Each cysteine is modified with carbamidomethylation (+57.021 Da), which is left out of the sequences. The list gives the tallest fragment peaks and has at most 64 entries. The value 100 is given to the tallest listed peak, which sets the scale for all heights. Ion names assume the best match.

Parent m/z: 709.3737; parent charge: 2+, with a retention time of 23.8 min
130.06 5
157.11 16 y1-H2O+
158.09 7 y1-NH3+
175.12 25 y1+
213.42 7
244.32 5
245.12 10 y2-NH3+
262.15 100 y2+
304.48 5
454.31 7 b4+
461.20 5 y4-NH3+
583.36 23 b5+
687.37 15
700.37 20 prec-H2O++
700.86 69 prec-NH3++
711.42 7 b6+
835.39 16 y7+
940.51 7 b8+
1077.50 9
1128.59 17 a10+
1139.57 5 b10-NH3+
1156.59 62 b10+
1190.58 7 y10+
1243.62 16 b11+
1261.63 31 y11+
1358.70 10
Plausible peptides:
#1 RALLEQTQSESR: 99%
Molecular formula: C57H100N20O22; Precursor error: +0.5 ppm; Intensity explained: 89%; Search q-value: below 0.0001; Neutral mass: 1416.733 Da; Residues whose order the peaks leave open: T7-Q8, S9-E10

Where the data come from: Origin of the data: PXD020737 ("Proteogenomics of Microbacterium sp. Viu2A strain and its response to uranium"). Biological source: Microbacterium sp. Experimental condition: strain: Viu2A. Peptides were produced with trypsin as the protease. Spectra from Q Exactive HF.